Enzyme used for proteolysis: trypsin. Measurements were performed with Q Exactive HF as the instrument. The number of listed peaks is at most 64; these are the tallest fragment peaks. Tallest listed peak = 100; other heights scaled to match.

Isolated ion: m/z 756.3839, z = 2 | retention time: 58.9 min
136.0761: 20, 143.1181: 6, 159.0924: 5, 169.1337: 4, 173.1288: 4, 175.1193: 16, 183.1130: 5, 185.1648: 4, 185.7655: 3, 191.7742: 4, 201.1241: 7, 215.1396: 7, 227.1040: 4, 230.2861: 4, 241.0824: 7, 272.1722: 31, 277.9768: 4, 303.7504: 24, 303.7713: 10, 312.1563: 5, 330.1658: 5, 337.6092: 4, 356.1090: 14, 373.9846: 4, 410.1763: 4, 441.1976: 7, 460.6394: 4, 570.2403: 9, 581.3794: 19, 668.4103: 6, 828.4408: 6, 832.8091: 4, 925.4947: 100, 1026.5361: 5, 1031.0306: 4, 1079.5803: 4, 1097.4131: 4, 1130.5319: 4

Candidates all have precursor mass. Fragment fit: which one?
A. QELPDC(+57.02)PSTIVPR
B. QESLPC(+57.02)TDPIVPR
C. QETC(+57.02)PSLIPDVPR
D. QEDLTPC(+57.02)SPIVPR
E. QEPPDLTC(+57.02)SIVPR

D
Series b and y, matched ions: 2 for A, 3 for B, 2 for C, 7 for D and 2 for E.

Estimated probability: 99%
Peaks accounted for:
175.1193 y1+
272.1722 y2+
581.3794 y5+
668.4103 y6+
828.4408 y7+
925.4947 y8+
1026.5361 y9+
241.0824 b2-NH3+
356.1090 b3-NH3+
570.2403 b5-NH3+
215.1396 internal LT
312.1563 internal DLT-H2O
330.1658 internal DLT